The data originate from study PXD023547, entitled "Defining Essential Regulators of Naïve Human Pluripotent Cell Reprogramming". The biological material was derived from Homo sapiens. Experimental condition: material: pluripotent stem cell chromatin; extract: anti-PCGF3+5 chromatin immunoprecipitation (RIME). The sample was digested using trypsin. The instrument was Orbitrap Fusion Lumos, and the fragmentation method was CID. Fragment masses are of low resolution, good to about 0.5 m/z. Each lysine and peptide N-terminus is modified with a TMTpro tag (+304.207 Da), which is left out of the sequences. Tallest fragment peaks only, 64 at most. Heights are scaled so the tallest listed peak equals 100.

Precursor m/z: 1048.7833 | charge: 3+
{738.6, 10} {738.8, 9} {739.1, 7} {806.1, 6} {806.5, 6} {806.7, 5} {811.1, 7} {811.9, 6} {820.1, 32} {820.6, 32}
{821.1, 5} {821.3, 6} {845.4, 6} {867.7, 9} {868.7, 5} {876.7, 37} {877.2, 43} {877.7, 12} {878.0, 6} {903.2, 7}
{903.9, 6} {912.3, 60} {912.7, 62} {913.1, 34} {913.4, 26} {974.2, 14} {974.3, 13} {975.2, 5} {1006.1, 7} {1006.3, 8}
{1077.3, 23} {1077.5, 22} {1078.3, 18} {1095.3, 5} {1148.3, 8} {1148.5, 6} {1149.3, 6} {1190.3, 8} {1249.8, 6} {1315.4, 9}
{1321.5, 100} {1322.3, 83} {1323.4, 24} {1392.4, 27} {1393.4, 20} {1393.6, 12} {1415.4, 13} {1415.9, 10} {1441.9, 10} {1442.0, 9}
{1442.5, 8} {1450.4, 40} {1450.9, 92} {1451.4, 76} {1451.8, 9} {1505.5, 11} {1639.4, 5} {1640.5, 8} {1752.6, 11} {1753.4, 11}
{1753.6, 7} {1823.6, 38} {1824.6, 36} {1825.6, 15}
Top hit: DMYMESEGGDGYLAPEN(deam)GYLMEAAPE
Assignment confidence: fair
Close rivals: -
Measured neutral mass: 3143.328 Da
Fragment annotation: 738.8 -> b(11)^2+ | 845.4 -> b(4) | 867.7 -> b(13)-H2O^2+ | 877.2 -> b(13)^2+ | 903.2 -> b(14)-H2O^2+ | 912.7 -> b(14)^2+ | 974.2 -> b(5) | 1077.3 -> y(10)-H2O | 1095.3 -> y(10) | 1190.3 -> b(7) | 1315.4 -> b(21)^2+ | 1321.5 -> y(12) | 1322.3 -> y(12) isotope | 1392.4 -> y(13) | 1393.4 -> y(13) isotope | 1415.4 -> b(23)^2+ | 1450.9 -> b(24)^2+ | 1505.5 -> y(14) | 1639.4 -> b(12) | 1752.6 -> b(13) | 1753.4 -> b(13) isotope | 1823.6 -> b(14) | 1824.6 -> b(14) isotope